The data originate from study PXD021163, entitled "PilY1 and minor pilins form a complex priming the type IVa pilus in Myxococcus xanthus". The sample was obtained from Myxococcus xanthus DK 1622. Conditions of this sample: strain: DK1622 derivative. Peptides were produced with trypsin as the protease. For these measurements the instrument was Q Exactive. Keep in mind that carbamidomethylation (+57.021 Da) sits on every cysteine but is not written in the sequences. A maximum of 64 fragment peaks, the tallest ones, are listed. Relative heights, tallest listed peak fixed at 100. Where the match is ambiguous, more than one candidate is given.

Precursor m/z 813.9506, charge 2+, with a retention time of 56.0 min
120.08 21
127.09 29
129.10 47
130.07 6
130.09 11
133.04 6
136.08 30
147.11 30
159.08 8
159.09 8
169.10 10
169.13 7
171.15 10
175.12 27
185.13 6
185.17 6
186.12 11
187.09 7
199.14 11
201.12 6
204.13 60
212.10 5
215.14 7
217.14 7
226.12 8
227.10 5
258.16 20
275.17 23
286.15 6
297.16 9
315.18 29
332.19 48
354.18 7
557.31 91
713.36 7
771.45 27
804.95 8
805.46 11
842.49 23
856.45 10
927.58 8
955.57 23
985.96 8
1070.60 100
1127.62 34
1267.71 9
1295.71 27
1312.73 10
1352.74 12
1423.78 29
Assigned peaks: 147.11: y1; 204.13: y2; 275.17: y3; 332.19: y4; 557.31: y7; 856.45: y10; 1312.73: y14; 159.08: b2; 315.18: b3; 771.45: b7; 842.49: b8; 955.57: b9; 1070.60: b10; 1127.62: b11; 1295.71: b13; 1352.74: b14; 1423.78: b15; 129.10: y1-H2O; 130.09: y1-NH3; 186.12: y2-H2O; 927.58: a9; 804.95: precursor-H2O++; 169.10: int PA; 185.13: int AI; 226.12: int GPA; 297.16: int PAGA; 354.18: int PAGAG; 120.08: imm(F); 805.46: precursor-H2O++ iso1
Candidate: SARPFIVAIDGPAGAGK, confident, 99%
Mods: none; Monoisotopic mass: 1625.8889 Da; Precursor error: -1.4 ppm; Share of listed intensity explained: 77%; Bond coverage: 11 of 16